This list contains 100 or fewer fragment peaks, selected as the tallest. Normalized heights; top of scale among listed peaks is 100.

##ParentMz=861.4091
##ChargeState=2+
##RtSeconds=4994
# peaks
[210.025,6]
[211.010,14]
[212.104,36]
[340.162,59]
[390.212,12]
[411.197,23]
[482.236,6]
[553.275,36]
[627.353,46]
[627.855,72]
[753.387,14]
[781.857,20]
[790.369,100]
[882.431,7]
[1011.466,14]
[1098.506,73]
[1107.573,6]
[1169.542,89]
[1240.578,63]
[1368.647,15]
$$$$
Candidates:
  AAPNQAASEESLYQSR	almost certain, 99%
Modifications: none | Molecular formula: C71H112N22O28 | Monoisotopic mass: 1720.8016 Da | Mass error: +1.2 ppm | Intensity explained: 80% | From protein: Membrane fusion protein (MFP) family protein (PP_0166, Q88RG4) | Location: 158-173
Interpreted peaks: internal PN (212.104), internal PNQ (340.162), y3 (390.212), internal APNQ (411.197), b5 (482.236), b6 (553.275), y6 (753.387), y14-NH3^2 (781.857), y14^2 (790.369), y7 (882.431), y8 (1011.466), y9 (1098.506), b12 (1169.542), y11 (1240.578), y12 (1368.647)

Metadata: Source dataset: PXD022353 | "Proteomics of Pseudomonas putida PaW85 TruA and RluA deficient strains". Sample from Pseudomonas putida KT2440. Conditions of this sample: strain: PaW85 (KT2440 isogenic); material: whole cells; genotype: truA deletion; medium: M9 glucose + casamino acids; time: mid-log phase. The digest was prepared with trypsin. The experiment used LTQ Orbitrap XL as its mass spectrometer.